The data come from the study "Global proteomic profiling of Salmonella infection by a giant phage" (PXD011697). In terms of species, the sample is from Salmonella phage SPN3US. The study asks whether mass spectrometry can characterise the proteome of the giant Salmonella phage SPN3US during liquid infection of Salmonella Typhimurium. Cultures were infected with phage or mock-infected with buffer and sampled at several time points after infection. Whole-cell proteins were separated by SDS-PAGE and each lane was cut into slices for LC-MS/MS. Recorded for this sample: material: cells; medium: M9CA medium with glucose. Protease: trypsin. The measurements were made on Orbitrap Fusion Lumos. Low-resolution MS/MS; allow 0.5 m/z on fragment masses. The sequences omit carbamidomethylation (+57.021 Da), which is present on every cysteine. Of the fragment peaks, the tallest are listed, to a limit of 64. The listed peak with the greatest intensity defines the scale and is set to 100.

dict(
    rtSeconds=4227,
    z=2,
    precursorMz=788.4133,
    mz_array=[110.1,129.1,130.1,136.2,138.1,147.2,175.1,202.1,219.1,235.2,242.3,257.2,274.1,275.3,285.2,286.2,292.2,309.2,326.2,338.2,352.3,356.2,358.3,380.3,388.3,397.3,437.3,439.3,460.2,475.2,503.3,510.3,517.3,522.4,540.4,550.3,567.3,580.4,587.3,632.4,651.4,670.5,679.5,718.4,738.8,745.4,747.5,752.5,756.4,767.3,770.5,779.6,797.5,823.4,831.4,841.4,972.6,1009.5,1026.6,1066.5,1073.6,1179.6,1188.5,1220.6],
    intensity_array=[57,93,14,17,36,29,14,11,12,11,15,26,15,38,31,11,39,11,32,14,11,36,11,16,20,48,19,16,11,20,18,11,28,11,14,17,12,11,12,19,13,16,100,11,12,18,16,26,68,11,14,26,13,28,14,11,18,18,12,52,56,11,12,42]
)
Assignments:
| m/z | ion |
|---|---|
| 110.1 | immonium H |
| 129.1 | y_1-18 |
| 147.2 | y_1 |
| 219.1 | b_2 |
| 257.2 | y_2-18 |
| 275.3 | y_2 |
| 338.2 | b_3-18 |
| 356.2 | b_3 |
| 388.3 | y_3 |
| 475.2 | a_4 |
| 503.3 | b_4 |
| 517.3 | y_4 |
| 632.4 | y_5 |
| 651.4 | b_11^2 |
| 679.5 | y_11^2 |
| 718.4 | b_6 |
| 745.4 | y_6 |
| 779.6 | parent-18^2 |
| 831.4 | b_7 |
| 972.6 | y_8 |
| 1073.6 | y_9 |
| 1188.5 | b_10 |
| 1220.6 | y_10 |
Assignment: AM[Oxidation]HFTNLLDELKK (confident, 99%)
Mods: oxidation on M2; Calculated mass: 1574.8127 Da; Error: -0.4 ppm; Intensity explained: 48%; Bonds covered: 11 of 12; From protein: Uncharacterized protein (SPN3US_0022, G5DEB5); Position in protein: 60-72; Protein's organism: Salmonella phage